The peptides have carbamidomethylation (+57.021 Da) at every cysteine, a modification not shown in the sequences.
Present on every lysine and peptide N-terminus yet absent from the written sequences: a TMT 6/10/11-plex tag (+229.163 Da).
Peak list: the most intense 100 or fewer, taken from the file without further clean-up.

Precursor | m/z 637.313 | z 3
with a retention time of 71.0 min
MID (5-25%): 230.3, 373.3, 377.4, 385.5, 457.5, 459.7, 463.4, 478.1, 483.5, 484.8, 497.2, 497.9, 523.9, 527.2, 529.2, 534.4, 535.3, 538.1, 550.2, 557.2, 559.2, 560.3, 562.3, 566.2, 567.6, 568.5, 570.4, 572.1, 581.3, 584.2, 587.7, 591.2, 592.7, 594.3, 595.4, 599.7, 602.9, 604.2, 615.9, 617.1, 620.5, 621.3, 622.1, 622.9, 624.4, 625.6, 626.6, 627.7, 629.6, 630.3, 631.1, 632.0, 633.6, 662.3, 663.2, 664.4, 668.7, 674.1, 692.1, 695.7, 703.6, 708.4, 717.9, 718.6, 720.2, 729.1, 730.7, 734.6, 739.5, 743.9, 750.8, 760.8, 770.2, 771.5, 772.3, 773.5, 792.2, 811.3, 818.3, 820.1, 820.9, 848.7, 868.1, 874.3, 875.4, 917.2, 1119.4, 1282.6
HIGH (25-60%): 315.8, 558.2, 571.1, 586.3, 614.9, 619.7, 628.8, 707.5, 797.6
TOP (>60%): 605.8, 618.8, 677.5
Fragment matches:
315.8	b3^2+
497.2	b2-H2O or b6^2+
523.9	y10^2+
558.2	y6
571.1	b7^2+
630.3	b3
770.2	y8
820.1	b13^2+
Assignment: REDFSEFPDAGASPR
Reliability: probable
Alternatives: nothing close
Elemental formula: C80[13C]4H125N22[15N]O28
Monoisotopic mass: 1908.9169 Da
Backbone bonds with an ion: 5 of 14
Protein: Calmodulin-binding transcription activator 2 (Camta2, Q80Y50)
Species: Mus musculus

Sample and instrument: The study covers Homo sapiens and Mus musculus. Enzymatic digestion was performed using trypsin. Fragmentation | CID. Expect fragment mass errors of up to 0.5 m/z.